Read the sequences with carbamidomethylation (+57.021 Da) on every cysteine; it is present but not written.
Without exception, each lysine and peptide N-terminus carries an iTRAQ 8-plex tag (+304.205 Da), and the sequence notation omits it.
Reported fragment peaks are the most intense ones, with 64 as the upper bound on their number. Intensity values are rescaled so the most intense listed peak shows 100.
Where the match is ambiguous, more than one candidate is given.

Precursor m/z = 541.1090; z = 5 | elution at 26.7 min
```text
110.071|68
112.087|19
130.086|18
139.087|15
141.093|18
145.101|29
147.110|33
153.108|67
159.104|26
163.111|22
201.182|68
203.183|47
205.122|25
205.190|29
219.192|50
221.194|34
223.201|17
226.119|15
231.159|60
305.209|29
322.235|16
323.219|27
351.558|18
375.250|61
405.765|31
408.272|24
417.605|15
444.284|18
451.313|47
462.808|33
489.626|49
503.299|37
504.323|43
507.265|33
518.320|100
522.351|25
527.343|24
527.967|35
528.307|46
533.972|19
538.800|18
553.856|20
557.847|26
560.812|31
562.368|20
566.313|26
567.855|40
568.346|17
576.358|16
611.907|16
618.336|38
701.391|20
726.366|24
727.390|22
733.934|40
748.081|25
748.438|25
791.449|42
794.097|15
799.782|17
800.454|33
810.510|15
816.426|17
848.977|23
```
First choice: RPLRPQVVTDDN[Deamidated]RTPEAK
Match confidence: 90%
Other possibilities: -
Formula: C102[13C]14H197N35[15N]2O36
Mass error: -1.7 ppm
Explained intensity: 47%
Cleavages seen: 11 of 17
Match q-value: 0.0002
Observed mass: 2700.509 Da
Residues the ladder does not order: P2-P5, T9-D10, R13-T14, P15-E16
Matched peaks:
112.087	imm R-NH3
226.119	internal PQ
231.159	b1 2+
305.209	cleaved tag
351.558	b6 3+
405.765	b4-NH3 2+
417.605	b8 3+
451.313	y1
462.808	b5 2+
489.626	b10 3+
503.299	y6 2+
518.320	b6-NH3 2+
522.351	y2
527.967	b11 3+
528.307	b11 3+ isotope
560.812	y7 2+
566.313	b12 3+
567.855	b7-NH3 2+
576.358	b7 2+
618.336	y8 2+
726.366	y10 2+
727.390	b16 3+
733.934	b10 2+
748.438	y4
791.449	b11 2+
810.510	b4-NH3
816.426	y12-H2O 2+
848.977	b12 2+

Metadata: The sample analysed here came from Capra hircus. Recorded for this sample: strain: Anhui white goat; material: ovary; itraq mix: prepubertal and pubertal ovaries. The peptides come from proteins digested with trypsin. The data come from Q Exactive HF.